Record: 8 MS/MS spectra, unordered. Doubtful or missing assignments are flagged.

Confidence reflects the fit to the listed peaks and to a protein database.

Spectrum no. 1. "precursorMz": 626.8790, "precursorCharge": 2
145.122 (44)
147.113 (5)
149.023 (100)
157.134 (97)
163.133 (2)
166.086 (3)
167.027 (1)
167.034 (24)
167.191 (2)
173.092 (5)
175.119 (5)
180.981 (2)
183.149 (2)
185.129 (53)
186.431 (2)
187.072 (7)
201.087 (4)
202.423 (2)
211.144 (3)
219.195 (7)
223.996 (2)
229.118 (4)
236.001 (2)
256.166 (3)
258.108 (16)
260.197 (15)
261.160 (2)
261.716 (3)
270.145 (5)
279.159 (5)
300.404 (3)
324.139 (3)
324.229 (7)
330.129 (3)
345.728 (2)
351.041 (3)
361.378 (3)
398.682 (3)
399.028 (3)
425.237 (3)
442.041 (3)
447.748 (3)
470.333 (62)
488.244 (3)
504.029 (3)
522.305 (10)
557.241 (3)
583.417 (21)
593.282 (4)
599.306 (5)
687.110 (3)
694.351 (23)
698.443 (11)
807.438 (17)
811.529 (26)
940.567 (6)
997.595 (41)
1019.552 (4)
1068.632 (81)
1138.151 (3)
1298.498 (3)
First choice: AIAGELDLPILK (very high, 99%)
Marked peaks: 147.113 y1, 157.134 a2, 183.149 int. LP-CO, 185.129 b2, 187.072 int. GE, 211.144 int. LP, 229.118 int. LD, 256.166 b3, 258.108 int. AGE, 260.197 y2, 324.229 int. LPI, 470.333 y4, 583.417 y5, 698.443 y6, 811.529 y7, 940.567 y8, 997.595 y9, 1068.632 y10

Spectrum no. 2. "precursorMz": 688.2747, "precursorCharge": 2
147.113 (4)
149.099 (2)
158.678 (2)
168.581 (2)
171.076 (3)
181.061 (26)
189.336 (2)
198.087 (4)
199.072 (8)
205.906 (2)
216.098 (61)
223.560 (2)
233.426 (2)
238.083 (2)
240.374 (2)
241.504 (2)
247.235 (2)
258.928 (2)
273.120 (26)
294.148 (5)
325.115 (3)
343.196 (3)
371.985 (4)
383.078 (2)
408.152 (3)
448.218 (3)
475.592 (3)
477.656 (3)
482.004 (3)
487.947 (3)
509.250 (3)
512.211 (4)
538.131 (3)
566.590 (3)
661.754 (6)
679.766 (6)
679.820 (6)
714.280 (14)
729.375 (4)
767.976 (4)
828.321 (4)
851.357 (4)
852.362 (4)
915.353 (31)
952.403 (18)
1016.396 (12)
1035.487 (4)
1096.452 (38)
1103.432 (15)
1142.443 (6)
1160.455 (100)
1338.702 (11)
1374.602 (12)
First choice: SQGSTSNSDW(diox)M(ox)K (high, 90%)
Marked peaks: 147.113 y1, 198.087 b2-H2O, 199.072 b2-NH3, 216.098 b2, 273.120 b3, 294.148 y2, 448.218 y3-CH4SO, 679.766 p-NH3++, 714.280 y5, 828.321 y6, 851.357 y7-CH4SO, 852.362 y7-CH4SO 13C, 915.353 y7, 952.403 y8-CH4SO, 1016.396 y8, 1096.452 y10-CH4SO, 1103.432 y9, 1142.443 y10-H2O, 1160.455 y10

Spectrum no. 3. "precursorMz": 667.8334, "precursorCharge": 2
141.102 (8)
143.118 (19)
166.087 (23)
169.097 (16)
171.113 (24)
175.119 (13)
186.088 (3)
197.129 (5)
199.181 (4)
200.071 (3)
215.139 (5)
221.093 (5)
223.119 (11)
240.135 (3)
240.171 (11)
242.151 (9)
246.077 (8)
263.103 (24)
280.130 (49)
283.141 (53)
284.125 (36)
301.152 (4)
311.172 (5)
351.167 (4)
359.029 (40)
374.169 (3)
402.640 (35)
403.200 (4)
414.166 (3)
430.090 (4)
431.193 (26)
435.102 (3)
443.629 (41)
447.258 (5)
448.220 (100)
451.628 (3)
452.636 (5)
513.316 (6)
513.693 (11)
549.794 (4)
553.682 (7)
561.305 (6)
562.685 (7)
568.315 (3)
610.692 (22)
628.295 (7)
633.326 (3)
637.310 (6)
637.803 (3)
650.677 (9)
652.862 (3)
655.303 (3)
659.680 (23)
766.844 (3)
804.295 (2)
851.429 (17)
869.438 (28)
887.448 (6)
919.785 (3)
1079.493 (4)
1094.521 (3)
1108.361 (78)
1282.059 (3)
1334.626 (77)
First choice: GLASGSAETLPANF (very high, 99%)
Marked peaks: 143.118 a2, 166.087 y1, 171.113 b2, 242.151 b3, 263.103 y2-NH3, 280.130 y2, 283.141 int. PAN, 311.172 b4-H2O, 351.167 y3, 431.193 y4-NH3, 448.220 y4, 561.305 y5, 655.303 b8-H2O, 869.438 b10-H2O, 887.448 b10

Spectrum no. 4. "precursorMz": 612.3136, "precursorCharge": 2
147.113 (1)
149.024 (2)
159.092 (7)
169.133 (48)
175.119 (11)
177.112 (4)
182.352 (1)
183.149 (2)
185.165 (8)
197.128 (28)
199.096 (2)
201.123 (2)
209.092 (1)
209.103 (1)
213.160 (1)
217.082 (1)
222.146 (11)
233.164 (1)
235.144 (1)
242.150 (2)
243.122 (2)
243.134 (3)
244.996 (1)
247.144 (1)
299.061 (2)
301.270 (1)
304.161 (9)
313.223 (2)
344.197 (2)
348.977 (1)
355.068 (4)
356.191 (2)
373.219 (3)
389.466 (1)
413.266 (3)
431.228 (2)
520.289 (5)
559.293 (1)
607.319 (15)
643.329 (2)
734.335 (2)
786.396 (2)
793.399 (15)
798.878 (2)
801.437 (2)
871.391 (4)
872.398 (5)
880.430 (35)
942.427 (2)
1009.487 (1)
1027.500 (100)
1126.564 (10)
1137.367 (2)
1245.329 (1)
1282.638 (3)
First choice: PVFSWSFPTR (very high, 99%)
Marked peaks: 159.092 imm W, 169.133 a2, 175.119 y1, 197.128 b2, 247.144 int. VF, 304.161 y5++, 344.197 b3, 356.191 y3-NH3, 373.219 y3, 431.228 b4, 520.289 y4, 607.319 y5, 793.399 y6, 880.430 y7, 1009.487 y8-H2O, 1027.500 y8, 1126.564 y9

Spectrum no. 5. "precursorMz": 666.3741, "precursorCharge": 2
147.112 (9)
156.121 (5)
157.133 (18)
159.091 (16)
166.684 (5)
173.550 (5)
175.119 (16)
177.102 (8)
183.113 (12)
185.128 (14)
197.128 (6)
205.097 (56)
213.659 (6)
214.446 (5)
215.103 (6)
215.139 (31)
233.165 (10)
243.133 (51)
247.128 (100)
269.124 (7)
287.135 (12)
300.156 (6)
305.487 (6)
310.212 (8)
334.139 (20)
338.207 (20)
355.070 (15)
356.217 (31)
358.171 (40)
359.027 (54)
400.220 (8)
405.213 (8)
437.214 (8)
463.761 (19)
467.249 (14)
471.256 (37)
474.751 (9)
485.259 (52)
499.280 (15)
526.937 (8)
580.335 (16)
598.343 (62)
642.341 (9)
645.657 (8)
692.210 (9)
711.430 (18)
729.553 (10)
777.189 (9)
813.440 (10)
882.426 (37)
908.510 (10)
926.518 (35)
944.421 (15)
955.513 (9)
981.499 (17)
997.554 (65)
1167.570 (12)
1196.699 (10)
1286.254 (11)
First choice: LEIELQSLSATK (very high, 98%)
Marked peaks: 147.112 y1, 215.139 a2, 243.133 b2, 338.207 b3-H2O, 356.217 b3, 467.249 b4-H2O, 485.259 b4, 580.335 b5-H2O, 598.343 b5, 813.440 b7, 908.510 b8-H2O, 926.518 b8

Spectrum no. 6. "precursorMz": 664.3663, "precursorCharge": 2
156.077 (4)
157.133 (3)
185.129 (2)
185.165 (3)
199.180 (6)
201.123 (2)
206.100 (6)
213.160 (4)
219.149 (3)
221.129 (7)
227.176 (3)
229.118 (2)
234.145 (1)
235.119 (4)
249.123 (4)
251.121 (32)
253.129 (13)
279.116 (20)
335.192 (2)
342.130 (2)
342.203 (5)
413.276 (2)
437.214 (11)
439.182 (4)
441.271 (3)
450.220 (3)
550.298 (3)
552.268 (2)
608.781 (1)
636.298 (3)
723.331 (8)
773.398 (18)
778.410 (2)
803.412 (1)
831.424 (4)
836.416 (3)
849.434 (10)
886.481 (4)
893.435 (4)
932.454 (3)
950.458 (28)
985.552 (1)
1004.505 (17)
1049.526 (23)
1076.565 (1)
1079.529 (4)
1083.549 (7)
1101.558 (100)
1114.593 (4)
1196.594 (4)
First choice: LLPPEDILPSPH (very high, 99%)
Marked peaks: 156.077 y1, 199.180 a2, 201.123 int. DI-CO, 227.176 b2, 229.118 int. DI, 235.119 y2-H2O, 253.129 y2, 342.130 int. PED, 342.203 int. DIL, 437.214 y4, 439.182 int. PPED, 550.298 y5, 552.268 int. PPEDI, 778.410 y7, 1004.505 y9, 1083.549 y10-H2O, 1101.558 y10

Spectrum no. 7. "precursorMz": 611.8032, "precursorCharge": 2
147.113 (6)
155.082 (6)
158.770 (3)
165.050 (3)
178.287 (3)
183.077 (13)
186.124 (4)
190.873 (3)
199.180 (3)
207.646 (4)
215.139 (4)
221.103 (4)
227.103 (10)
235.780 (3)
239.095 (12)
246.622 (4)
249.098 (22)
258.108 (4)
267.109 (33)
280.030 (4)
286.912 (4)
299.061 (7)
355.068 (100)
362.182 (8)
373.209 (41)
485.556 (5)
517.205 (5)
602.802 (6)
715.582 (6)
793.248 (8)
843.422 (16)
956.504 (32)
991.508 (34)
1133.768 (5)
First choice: EHLNIQDPEK (moderate, 65%); alternatively other (very low, 35%)
Marked peaks: 147.113 y1, 249.098 b2-H2O, 267.109 b2, 362.182 b3-H2O, 373.209 y3, 602.802 p-H2O++, 843.422 y7, 956.504 y8

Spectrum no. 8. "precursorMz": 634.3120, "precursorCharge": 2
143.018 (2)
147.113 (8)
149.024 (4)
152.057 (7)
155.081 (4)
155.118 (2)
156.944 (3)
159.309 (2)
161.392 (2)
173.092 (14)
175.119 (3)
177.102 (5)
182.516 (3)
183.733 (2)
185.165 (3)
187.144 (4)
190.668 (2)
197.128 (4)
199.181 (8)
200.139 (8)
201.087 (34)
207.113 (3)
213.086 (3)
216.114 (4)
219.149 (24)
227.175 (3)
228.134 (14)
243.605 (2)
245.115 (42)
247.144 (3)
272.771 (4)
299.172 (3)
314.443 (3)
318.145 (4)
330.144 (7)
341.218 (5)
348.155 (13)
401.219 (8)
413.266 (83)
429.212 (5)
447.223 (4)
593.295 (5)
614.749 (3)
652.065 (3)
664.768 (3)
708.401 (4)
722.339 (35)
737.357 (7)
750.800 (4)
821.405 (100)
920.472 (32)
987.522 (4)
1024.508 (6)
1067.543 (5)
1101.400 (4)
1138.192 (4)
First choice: EAFVVEEW(diox)VK (high, 85%); alternatively other (very low, 15%)
Marked peaks: 147.113 y1, 173.092 a2, 201.087 b2, 219.149 int. FV-CO, 247.144 int. FV, 318.145 int. W(diox)V, 330.144 b3-H2O, 348.155 b3, 429.212 b4-H2O, 447.223 b4, 593.295 y4, 722.339 y5, 821.405 y6, 920.472 y7, 1067.543 y8

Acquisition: This one is from Mus musculus. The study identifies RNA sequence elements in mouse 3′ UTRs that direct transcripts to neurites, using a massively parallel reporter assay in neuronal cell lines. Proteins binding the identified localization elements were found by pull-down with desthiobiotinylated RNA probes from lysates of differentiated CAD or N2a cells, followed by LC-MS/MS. The peptides result from digestion with trypsin. Instrument used: Q Exactive HF. Charge deconvolution was applied to those fragments whose charge was readable.